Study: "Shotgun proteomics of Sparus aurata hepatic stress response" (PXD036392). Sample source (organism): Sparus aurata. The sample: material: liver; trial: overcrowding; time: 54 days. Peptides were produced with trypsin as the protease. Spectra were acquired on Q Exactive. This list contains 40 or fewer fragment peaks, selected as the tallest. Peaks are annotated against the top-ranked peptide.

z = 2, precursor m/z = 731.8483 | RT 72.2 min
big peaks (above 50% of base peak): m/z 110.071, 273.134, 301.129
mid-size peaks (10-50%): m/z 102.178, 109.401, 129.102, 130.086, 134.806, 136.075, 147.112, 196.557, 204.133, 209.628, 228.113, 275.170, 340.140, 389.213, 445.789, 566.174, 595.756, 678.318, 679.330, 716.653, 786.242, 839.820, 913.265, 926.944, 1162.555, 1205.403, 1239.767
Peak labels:
H immonium	110.071
y1-18	129.102
y1-17	130.086
Y immonium	136.075
y1	147.112
y2	204.133
a2	273.134
y3	275.170
b2	301.129
b3-18	340.140
y4	389.213
y7	678.318
y12	1162.555
Proposed sequence: HYGAGWLSMANAGK
Match confidence: 90%
Mods: none | Chemical formula: C65H95N19O18S | Calculated mass: 1461.6823 Da | Matched intensity: 65% | Protein match: Peptidyl-prolyl cis-trans isomerase (PPIB, A0A671WUB1) | Location: 132-145 | Protein's organism: Sparus aurata | Observed mass: 1461.682 Da | Order taken from the database: H1-Y2, G3-L7, S8-A10